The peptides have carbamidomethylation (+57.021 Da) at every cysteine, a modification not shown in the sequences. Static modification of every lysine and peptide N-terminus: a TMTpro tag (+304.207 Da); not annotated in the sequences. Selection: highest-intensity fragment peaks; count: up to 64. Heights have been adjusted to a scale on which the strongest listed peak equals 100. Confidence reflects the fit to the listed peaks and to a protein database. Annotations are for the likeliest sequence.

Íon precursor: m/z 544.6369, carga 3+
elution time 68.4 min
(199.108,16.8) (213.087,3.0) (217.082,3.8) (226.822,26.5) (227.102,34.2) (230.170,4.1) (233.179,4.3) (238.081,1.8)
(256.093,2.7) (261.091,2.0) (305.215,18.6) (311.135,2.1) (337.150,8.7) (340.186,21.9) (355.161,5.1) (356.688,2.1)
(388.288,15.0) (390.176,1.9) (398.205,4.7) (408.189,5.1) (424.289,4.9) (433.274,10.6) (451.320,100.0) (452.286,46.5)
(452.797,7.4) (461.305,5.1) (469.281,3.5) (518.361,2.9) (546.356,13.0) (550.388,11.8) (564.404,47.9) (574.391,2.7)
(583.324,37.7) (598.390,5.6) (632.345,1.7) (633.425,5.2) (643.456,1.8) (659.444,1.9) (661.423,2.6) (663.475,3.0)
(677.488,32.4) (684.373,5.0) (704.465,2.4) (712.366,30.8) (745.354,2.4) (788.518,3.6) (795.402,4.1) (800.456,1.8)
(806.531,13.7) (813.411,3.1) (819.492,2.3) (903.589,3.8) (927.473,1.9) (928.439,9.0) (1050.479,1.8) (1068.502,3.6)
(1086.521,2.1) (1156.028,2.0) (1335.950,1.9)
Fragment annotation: 451.32 [y1], 564.40 [y2], 633.43 [y3], 704.47 [y4], 819.49 [y5], 452.29 [b1], 583.32 [b2], 712.37 [b3], 813.41 [b4], 928.44 [b5], 1068.50 [b7], 795.40 [b4-H2O], 1050.48 [b7-H2O], 424.29 [a1], 684.37 [a3], 217.08 [int. TD], 238.08 [int. DAS[-18.0106]-H2O], 256.09 [int. DAS[-18.0106]], 261.09 [int. ME], 305.22 [intact tag]
Ranked matches:
1. FMETDAS[-18.0106]LK (prob. 0.90)
Modifications: dehydration on S7
Calculated mass: 1630.8886 Da
Mass error: +0.2 ppm
Intensity explained: 53%
Bond coverage: 8 of 8
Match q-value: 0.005
Protein match: Superoxide dismutase (sodB, Q6MHD3)
Neutral mass: 1630.889 Da
Order taken from the database: none

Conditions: Proteolytic enzyme: trypsin. Source instrument: Orbitrap Fusion Lumos.